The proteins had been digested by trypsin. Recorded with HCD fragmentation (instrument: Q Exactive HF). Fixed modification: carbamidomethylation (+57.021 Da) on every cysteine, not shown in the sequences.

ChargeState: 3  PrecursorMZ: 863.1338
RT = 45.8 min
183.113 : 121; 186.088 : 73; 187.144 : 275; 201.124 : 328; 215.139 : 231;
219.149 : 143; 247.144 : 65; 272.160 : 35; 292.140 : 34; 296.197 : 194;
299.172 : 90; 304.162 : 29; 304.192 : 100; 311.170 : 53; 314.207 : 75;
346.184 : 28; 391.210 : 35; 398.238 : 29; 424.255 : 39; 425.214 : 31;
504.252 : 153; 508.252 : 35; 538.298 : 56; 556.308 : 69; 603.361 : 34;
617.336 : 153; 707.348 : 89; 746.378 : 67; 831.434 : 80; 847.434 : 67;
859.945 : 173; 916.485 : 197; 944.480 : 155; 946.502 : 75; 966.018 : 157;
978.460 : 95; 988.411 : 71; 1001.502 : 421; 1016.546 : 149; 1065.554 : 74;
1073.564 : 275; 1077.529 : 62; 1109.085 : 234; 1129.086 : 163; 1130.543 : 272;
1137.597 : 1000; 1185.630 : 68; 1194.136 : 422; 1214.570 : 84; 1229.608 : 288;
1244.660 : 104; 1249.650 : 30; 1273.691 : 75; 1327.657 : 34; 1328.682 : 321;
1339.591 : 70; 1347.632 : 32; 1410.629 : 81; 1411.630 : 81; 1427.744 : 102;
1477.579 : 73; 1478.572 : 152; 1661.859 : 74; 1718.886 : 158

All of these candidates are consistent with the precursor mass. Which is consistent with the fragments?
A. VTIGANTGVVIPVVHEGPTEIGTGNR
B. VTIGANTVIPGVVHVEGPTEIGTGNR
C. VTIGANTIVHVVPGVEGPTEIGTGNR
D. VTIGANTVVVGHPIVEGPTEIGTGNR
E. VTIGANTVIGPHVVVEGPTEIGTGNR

E

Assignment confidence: 99%
Fragment annotation:
y23^2	1137.597
y24^2	1194.136
y10	1001.502
b2	201.124
y13	1328.682
y12	1229.608
internal TI-CO	187.144
y21^2	1073.564
y11	1130.543
y22^2	1109.085
internal TI	215.139
y18^2	916.485
b3-H2O	296.197
y17^2	859.945
y23-NH3^2	1129.086
y17	1718.886
y19^2	966.018
y9	944.480
y5	504.252
y6	617.336
y20^2	1016.546
b2-H2O	183.113
y25^2	1244.660
y14	1427.744
y16^2	831.434
b3	314.207
y16	1661.859
internal AN	186.088
b6	556.308
y24-NH3^2	1185.630
y7	746.378
y8	847.434
b6-H2O	538.298
b5-H2O	424.255
internal GPHV	391.210
internal TIG	272.160
internal GPH	292.140
y3	346.184